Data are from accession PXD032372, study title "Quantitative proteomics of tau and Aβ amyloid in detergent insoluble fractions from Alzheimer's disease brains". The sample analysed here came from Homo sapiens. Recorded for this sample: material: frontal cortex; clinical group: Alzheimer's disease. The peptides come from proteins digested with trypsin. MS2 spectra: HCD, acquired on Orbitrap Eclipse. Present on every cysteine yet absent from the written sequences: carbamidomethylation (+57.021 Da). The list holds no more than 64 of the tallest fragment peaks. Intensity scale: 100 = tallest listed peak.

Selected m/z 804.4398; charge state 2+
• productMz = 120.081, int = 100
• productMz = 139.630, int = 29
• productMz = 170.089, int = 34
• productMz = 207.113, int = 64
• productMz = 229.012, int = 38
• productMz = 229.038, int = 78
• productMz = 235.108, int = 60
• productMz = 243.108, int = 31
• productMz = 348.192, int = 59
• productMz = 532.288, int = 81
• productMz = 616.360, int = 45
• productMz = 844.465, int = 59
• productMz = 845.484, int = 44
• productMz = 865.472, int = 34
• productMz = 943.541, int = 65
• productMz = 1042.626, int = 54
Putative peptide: SFLAM[+15.9949]VVDIVQELK
Conf.: fairly confident, 90%
Precursor error: +0.6 ppm
Matched intensity: 58%
Backbone bonds with an ion: 6 of 13
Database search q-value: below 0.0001
Source protein: Pyridoxal kinase (PDXK, O00764)
Species: Homo sapiens
Precursor neutral mass: 1606.865 Da
Fragment ions: immonium F at 120.081, a2+ at 207.113, b2+ at 235.108, b3+ at 348.192, y5+ at 616.360, y7+ at 844.465, y8+ at 943.541, y9+ at 1042.626